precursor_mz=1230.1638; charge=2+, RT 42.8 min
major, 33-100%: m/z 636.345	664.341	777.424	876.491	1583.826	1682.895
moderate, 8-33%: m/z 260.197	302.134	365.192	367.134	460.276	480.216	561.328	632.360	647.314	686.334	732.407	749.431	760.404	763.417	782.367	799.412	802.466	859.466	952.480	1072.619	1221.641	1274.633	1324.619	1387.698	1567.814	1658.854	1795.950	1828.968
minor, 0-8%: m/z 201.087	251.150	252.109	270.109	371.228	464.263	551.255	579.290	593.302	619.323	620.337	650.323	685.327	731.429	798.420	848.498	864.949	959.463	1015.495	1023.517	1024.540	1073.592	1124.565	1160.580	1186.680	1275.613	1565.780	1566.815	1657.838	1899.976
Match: ALLDNHIVPVINENDAVATAEIK
Match probability: 0.99
Modifications: none
Chemical formula: C108H179N29O36
Mass error: +2.6 ppm
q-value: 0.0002
Peak labels: 260.197 (y2), 460.276 (y4), 561.328 (y5), 632.360 (y6), 731.429 (y7), 802.466 (y8), 1160.580 (y11), 1387.698 (y13), 1583.826 (y15), 1682.895 (y16), 664.341 (b6), 777.424 (b7), 876.491 (b8), 1072.619 (b10), 1657.838 (b15), 864.949 (b16 2+), 371.228 (y3-H2O), 647.314 (b6-NH3), 760.404 (b7-NH3), 859.466 (b8-NH3), 636.345 (a6), 749.431 (a7), 848.498 (a8), 1221.641 (prec-NH3 2+), 201.087 (int AE), 251.150 (int HI), 252.109 (int NH), 302.134 (int TAE), 365.192 (int NHI), 367.134 (int DNH), 464.263 (int NHIV), 480.216 (int LDNH)

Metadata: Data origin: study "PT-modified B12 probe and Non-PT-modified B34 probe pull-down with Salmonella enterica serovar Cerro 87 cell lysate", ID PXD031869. The sample analysed here came from Salmonella enterica subsp. enterica serovar Cerro. Pull-down of proteins from Salmonella enterica serovar Cerro 87 lysate using biotinylated DNA probes with or without phosphorothioate (PT) modification. The design compares proteins bound to the PT-modified probe (B12) with those bound to the non-PT probe (B34), which has the same sequence. The sample: strain: Cerro 87; material: cell lysate pull-down; medium: LB; treatment: PT-modified DNA probe B12 pull-down. Cleaved with trypsin. Spectra from Q Exactive.